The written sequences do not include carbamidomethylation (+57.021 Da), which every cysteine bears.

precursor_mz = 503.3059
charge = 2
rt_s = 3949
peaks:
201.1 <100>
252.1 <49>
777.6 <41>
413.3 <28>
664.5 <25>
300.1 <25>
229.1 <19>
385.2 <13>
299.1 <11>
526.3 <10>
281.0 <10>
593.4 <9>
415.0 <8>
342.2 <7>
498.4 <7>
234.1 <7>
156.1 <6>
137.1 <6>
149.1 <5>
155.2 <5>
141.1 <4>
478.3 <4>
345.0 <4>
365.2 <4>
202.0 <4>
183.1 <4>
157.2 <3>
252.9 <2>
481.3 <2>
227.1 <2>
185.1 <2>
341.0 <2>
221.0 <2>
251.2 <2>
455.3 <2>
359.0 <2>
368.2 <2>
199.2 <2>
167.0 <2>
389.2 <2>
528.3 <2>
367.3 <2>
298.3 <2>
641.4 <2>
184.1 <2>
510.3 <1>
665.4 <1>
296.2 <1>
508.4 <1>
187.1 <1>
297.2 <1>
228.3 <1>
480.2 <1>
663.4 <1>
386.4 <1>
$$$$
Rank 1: DILADLIPK(+8)
Estimated confidence: 99%
Lower-ranked matches: none
Modifications: a heavy SILAC label on K9
Molecular formula: C40[13C]6H80N8[15N]2O14
Calculated mass: 1004.5997 Da
Bond coverage: 7 of 8
Measured neutral mass: 1004.597 Da
Fragment assignments: 137.1 is y1-18; 155.2 is y1; 201.1 is a2; 229.1 is b2; 234.1 is y2-18; 252.1 is y2; 342.2 is b3; 365.2 is y3; 385.2 is a4; 413.3 is b4; 478.3 is y4; 593.4 is y5; 664.5 is y6; 665.4 is y6 iso1; 777.6 is y7

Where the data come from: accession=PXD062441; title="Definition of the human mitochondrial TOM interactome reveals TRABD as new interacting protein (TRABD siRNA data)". Species sampled: Homo sapiens. The sample: strain: HEK293 Flp-In T-REx; material: whole cell lysate; medium: SILAC DMEM high glucose with 10% dialyzed FBS; time: 72 h after siRNA transfection; silac mix: TRABD siRNA versus non-targeting siRNA. Proteolysis was carried out with trypsin. For these measurements the instrument was Orbitrap Ascend and fragmentation was done by HCD. Fragment masses are of low resolution, good to about 0.5 m/z.